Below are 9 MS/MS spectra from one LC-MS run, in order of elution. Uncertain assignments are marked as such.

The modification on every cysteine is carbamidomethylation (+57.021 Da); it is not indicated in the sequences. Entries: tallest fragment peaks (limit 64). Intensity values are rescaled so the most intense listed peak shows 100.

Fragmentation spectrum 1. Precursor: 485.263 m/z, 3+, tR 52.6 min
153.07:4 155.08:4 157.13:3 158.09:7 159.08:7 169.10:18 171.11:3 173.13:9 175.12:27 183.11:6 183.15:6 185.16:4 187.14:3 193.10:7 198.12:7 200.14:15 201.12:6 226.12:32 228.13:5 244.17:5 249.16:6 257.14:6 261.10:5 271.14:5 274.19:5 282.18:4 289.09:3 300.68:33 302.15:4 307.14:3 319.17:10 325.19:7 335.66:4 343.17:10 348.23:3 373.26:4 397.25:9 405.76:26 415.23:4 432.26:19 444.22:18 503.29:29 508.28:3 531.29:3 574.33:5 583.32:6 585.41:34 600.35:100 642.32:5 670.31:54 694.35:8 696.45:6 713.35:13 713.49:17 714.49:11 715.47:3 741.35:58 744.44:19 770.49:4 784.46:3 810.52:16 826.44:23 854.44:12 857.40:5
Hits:
#1 RADTPEALPALGSR: very strong
Elemental formula: C61H104N20O21; Calculated mass: 1452.7685 Da; Explained intensity: 58%; Species: Cupriavidus metallidurans
Peak annotations: 158.09 is y1-17 | 169.10 is internal PA | 171.11 is internal LG | 175.12 is y1 | 271.14 is b5(2+) | 282.18 is internal ALP | 300.68 is y6(2+) | 302.15 is y3-17 | 319.17 is y3 | 335.66 is b6(2+) | 343.17 is b3 | 415.23 is y4-17 | 432.26 is y4 | 444.22 is b4 | 503.29 is y5 | 583.32 is y6-17 | 600.35 is y6 | 642.32 is a6 | 670.31 is b6 | 713.35 is a7 | 741.35 is b7 | 826.44 is a8 | 854.44 is b8

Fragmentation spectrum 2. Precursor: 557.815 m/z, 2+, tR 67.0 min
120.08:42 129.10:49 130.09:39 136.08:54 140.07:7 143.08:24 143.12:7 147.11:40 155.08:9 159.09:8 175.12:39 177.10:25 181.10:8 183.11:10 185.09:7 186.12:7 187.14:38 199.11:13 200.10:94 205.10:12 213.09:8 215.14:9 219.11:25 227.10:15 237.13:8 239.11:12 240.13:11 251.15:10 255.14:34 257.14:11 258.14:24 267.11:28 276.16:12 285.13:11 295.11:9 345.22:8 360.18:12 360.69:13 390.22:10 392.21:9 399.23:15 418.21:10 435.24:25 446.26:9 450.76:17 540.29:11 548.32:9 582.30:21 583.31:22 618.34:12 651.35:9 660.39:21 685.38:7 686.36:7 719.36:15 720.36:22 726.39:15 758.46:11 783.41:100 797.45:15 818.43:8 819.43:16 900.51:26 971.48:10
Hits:
#1 GFLHTIGIEK: very strong
Elemental formula: C52H83N13O14; Calculated mass: 1113.6182 Da; Explained intensity: 26%; Species: Cupriavidus metallidurans
Peak annotations: 120.08 is immonium F | 129.10 is y1-18 | 130.09 is y1-17 | 147.11 is y1 | 177.10 is a2 | 205.10 is b2 | 258.14 is y2-18 | 276.16 is y2 | 390.22 is y7-18(2+) | 399.23 is y7(2+) | 446.26 is y4 | 660.39 is y6 | 726.39 is b7 | 797.45 is y7
Probably co-isolated: AAGMPEPVWR/2 at m/z 557.28, with 143.08 is b2 | 175.12 is y1 | 200.10 is b3 | 686.36 is y5 | 783.41 is y6 | 971.48 is y8

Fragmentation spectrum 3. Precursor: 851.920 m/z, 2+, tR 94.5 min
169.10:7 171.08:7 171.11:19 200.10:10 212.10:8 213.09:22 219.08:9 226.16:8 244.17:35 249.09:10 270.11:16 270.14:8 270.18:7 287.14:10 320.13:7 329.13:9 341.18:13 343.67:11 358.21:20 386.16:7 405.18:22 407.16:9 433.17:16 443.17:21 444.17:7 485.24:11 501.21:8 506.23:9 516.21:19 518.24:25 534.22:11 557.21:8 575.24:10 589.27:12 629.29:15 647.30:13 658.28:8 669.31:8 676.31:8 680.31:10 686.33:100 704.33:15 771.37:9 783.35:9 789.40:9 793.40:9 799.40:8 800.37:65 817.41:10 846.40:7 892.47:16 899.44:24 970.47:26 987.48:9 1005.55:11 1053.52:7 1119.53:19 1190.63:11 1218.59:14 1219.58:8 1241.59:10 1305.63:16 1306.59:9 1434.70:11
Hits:
#1 AAGADVVGMEDLAEQVK: strong
Elemental formula: C71H119N19O27S; Calculated mass: 1701.8244 Da; Explained intensity: 7%; Species: Cupriavidus metallidurans
Peak annotations: 200.10 is b3 | 386.16 is b5 | 485.24 is b6 | 1119.53 is y10 | 1218.59 is y11
Probably co-isolated: AAPDGYTIGISTVSTM(+15.99)AVNPACNPK/3 at m/z 851.08, with 244.17 is y2 | 518.24 is y4 | 575.24 is b6 | 589.27 is y5 | 686.33 is y6 | 800.37 is y7 | 846.40 is b9 | 899.44 is y8 | 970.47 is y9 | 1434.70 is b15

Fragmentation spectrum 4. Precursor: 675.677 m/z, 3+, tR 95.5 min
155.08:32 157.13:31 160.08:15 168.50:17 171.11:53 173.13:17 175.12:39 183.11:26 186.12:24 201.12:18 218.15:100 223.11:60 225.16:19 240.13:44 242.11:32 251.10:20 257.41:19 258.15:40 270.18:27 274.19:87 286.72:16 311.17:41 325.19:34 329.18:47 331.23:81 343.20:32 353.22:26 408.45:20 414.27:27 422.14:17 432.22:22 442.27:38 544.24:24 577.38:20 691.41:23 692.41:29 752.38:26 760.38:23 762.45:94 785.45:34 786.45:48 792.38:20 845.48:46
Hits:
#1 IGVTAPGSSTNMM(+15.99)ANFVLAK: weak
#2 IGVTAPGSSTNM(+15.99)MANFVLAK: weak
The site of the modification is ambiguous.
Species: Cupriavidus metallidurans
Peak annotations for the leading candidate: 171.11 is b2 | 201.12 is y2-17 | 218.15 is y2 | 240.13 is internal GVT-18 | 242.11 is internal PGS | 258.15 is internal GVT | 270.18 is b3 | 329.18 is internal GVTA | 331.23 is y3 | 353.22 is b4-18 | 414.27 is a5 | 432.22 is internal ANFV | 442.27 is b5 | 544.24 is internal PGSSTN | 691.41 is y6 | 752.38 is b9-18 | 760.38 is y15-64(2+) | 762.45 is y7 | 792.38 is y15(2+) | 845.48 is y8-64

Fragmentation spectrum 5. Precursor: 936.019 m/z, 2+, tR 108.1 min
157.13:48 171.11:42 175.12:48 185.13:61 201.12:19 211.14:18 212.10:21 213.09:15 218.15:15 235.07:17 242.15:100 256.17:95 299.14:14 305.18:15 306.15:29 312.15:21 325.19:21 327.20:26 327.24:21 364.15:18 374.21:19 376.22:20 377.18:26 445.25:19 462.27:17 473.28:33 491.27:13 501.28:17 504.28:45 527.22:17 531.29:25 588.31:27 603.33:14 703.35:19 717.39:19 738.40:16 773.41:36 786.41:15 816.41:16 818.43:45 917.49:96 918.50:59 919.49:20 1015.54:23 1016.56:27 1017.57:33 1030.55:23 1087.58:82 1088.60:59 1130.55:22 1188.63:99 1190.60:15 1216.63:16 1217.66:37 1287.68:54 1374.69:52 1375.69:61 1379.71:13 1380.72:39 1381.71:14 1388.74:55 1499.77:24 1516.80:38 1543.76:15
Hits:
#1 VAAIQTVTGITLDDNLAR: very strong
Elemental formula: C80H139N23O28; Calculated mass: 1870.0160 Da; Explained intensity: 43%; Species: Cupriavidus metallidurans
Peak annotations: 171.11 is b2 | 175.12 is y1 | 242.15 is b3 | 256.17 is internal AAI | 473.28 is y4 | 588.31 is y5 | 703.35 is y6 | 816.41 is y7 | 917.49 is y8 | 1030.55 is y9 | 1087.58 is y10 | 1188.63 is y11 | 1287.68 is y12 | 1380.72 is b14-18 | 1381.71 is b14-17 | 1388.74 is y13 | 1499.77 is y14-17 | 1516.80 is y14

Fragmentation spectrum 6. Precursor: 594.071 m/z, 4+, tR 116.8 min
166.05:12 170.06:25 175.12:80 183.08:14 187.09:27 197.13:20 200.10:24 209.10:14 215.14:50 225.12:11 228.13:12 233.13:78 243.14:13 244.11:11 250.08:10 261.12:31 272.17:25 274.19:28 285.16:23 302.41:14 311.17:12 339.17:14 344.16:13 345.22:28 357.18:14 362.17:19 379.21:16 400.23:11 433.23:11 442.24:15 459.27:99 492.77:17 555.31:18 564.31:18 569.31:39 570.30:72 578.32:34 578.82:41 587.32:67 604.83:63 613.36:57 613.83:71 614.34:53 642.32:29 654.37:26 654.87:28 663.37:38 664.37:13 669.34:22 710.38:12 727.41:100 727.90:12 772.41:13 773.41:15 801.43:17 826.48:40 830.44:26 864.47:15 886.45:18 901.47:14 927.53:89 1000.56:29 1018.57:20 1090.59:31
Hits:
#1 ELNIGHAIVAHAVFAGWQNAVR: very strong
Elemental formula: C108H165N33O28; Calculated mass: 2372.2502 Da; Explained intensity: 53%; Species: Cupriavidus metallidurans
Peak annotations: 175.12 is y1 | 209.10 is internal HA | 215.14 is a2 | 225.12 is b2-18 | 228.13 is internal LN | 243.14 is b2 | 244.11 is internal GW | 274.19 is y2 | 339.17 is b3-18 | 345.22 is y3 | 357.18 is b3 | 379.21 is internal IGHA | 442.24 is y4-17 | 459.27 is y4 | 569.31 is b11-18(2+) | 570.30 is y5-17 | 578.32 is b11(2+) | 578.82 is b11(2+)+i | 587.32 is y5 | 604.83 is b12-18(2+) | 613.83 is b12(2+) | 654.37 is b13-18(2+) | 654.87 is b13-17(2+) | 663.37 is b13(2+) | 727.90 is b14-18(2+) | 772.41 is b15(2+) | 773.41 is y6 | 830.44 is y7 | 901.47 is y8 | 1000.56 is b10-18 | 1018.57 is b10

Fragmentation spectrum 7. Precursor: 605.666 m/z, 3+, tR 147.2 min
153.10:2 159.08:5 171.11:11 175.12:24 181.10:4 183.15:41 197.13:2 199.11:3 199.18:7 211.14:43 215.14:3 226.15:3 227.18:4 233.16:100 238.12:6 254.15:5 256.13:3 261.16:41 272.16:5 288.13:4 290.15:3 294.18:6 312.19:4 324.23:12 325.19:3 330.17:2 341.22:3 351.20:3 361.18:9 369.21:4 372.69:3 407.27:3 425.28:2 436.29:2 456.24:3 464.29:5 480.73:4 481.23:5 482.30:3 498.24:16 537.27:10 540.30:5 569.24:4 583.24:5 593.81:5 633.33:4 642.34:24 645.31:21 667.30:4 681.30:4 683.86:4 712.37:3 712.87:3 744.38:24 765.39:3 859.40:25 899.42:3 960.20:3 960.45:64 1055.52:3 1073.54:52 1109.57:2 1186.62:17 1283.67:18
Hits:
#1 FLLGTPLLTDVFHADR: very strong
Elemental formula: C85H131N21O23; Calculated mass: 1813.9727 Da; Explained intensity: 91%
Peak annotations: 159.08 is internal GT | 171.11 is internal LG | 175.12 is y1 | 181.10 is y3(2+) | 183.15 is internal PL-28 | 197.13 is internal LT-18 | 199.11 is internal TP | 199.18 is internal LL-28 | 211.14 is internal PL | 215.14 is internal LT | 227.18 is internal LL | 233.16 is a2 | 238.12 is internal GTP-18 | 254.15 is internal LGT-18 | 256.13 is internal GTP | 261.16 is b2 | 272.16 is internal LGT | 290.15 is y2 | 294.18 is internal TPL-18 | 312.19 is internal TPL | 324.23 is internal PLL | 330.17 is internal LTD | 361.18 is y3 | 369.21 is internal LGTP | 372.69 is y6(2+) | 425.28 is internal TPLL | 480.73 is y8(2+) | 498.24 is y4 | 537.27 is y9(2+) | 540.30 is internal PLLTD | 593.81 is y10(2+) | 633.33 is y11-18(2+) | 642.34 is y11(2+) | 645.31 is y5 | 683.86 is y12-18(2+) | 712.37 is y13-18(2+) | 712.87 is y13-18(2+)+i | 744.38 is y6 | 859.40 is y7 | 960.45 is y8 | 1055.52 is y9-18 | 1073.54 is y9 | 1186.62 is y10 | 1283.67 is y11

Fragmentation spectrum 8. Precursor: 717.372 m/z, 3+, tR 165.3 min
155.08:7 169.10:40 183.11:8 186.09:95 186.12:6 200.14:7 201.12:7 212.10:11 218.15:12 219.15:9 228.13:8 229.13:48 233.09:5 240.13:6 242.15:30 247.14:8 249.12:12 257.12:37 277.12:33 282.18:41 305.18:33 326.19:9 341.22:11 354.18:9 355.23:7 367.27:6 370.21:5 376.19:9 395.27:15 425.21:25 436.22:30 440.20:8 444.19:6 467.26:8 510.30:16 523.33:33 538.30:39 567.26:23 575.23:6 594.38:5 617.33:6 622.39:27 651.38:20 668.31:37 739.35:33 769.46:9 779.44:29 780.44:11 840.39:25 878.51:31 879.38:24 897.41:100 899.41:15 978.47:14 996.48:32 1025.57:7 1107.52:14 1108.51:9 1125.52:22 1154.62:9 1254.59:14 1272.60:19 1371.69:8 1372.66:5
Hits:
#1 AGGAPAILQVFEVGTATMMSAK: very strong
Elemental formula: C94H156N24O29S2; Calculated mass: 2149.0911 Da; Explained intensity: 88%; Species: Cupriavidus metallidurans
Peak annotations: 169.10 is internal AP | 186.09 is b3 | 200.14 is y2-18 | 201.12 is y2-17 | 218.15 is y2 | 219.15 is internal VF-28 | 228.13 is internal QV | 229.13 is a4 | 233.09 is internal TM | 240.13 is internal APA | 242.15 is internal LQ | 247.14 is internal VF | 249.12 is internal FE-28 | 257.12 is b4 | 277.12 is internal FE | 282.18 is internal PAI | 305.18 is y3 | 341.22 is internal LQV | 354.18 is b5 | 355.23 is internal ILQ | 376.19 is internal VFE | 395.27 is internal PAIL | 425.21 is b6 | 436.22 is y4 | 440.20 is y9-18(2+) | 510.30 is a7 | 523.33 is internal PAILQ | 538.30 is b7 | 567.26 is y5 | 622.39 is internal PAILQV | 651.38 is b8 | 668.31 is y6 | 739.35 is y7 | 779.44 is b9 | 840.39 is y8 | 878.51 is b10 | 897.41 is y9 | 978.47 is y10-18 | 996.48 is y10 | 1025.57 is b11 | 1107.52 is y11-18 | 1108.51 is y11-17 | 1125.52 is y11 | 1154.62 is b12 | 1254.59 is y12-18 | 1272.60 is y12

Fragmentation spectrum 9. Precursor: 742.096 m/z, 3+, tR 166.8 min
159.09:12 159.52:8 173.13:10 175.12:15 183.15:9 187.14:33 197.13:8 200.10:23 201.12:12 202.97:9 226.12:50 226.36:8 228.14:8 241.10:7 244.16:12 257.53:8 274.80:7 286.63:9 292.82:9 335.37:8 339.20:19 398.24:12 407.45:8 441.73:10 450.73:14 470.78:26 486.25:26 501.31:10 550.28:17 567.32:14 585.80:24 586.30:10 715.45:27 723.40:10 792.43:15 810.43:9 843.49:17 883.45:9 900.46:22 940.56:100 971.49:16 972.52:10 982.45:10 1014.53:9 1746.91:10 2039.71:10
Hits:
#1 TLPQLLDGVSLFPQTLINVR: strong
Elemental formula: C102H170N26O29; Calculated mass: 2223.2627 Da; Explained intensity: 37%; Species: Cupriavidus metallidurans
Peak annotations: 175.12 is y1 | 187.14 is a2 | 197.13 is b2-18 | 339.20 is internal LPQ | 470.78 is y8(2+) | 501.31 is y4 | 567.32 is internal PQLLD | 715.45 is y6 | 843.49 is y7 | 940.56 is y8

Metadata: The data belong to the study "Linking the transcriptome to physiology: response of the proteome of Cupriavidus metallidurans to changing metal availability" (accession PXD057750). Sample: Cupriavidus metallidurans CH34. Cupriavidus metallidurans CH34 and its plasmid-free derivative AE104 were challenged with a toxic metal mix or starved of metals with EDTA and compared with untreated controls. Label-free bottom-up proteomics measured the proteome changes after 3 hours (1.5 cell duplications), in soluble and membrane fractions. Conditions of this sample: medium: Tris-buffered mineral salt medium with sodium gluconate. Digestion of the proteins employed trypsin. These are HCD spectra acquired on Orbitrap Exploris 480.